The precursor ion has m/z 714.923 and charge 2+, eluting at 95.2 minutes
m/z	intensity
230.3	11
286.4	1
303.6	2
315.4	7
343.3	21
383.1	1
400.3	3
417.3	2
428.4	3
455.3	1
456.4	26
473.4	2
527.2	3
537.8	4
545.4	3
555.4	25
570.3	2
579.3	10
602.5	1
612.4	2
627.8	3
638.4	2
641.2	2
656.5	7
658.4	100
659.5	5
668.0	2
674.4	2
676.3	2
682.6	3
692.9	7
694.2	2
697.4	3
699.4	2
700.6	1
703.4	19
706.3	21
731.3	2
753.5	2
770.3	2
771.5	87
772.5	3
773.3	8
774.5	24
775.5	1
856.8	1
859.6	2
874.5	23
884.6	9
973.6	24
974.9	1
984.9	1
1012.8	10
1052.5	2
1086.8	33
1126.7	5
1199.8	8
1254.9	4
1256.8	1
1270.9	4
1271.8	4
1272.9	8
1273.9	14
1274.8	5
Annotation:
545.4  y4
658.4  y5 +L
773.3  y6 +D
874.5  y7 +T
973.6  y8 +V
1086.8  y9 +L
343.3  b1 +(tmt)-L
456.4  b2 +L
555.4  b3 +V
656.5  b4 +T
771.5  b5 +D
884.6  b6 +L
1012.8  b7 +Q
1126.7  b8 +N
1254.9  b9 +Q
400.3  y3-NH3
527.2  y4-H2O
753.5  b5-H2O
315.4  a1
428.4  a2
706.3  precursor-H2O++
659.5  y5 13C
772.5  b5 13C
Sequence: (tmt)-LLVTDLQNQR 99%
Formula: C59[13C]4H110N17[15N]O19; Monoisotopic mass: 1427.8299 Da; Cleavages seen: 9 of 9; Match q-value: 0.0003; Source protein: Uncharacterized protein (PAPYR_8357, A0ABQ8UE69); Protein positions: 273-282; Organism: Paratrimastix pyriformis; Stretches of unproven order: none

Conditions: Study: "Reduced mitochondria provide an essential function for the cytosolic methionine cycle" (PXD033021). Source organism: Paratrimastix pyriformis. Experimental condition: material: cells; tmt channels: differential centrifugation subcellular fractions (LOPIT). Enzyme: trypsin. Tandem mass spectra were obtained on Orbitrap Fusion by means of CID fragmentation. Fragment tolerance: 0.5 m/z.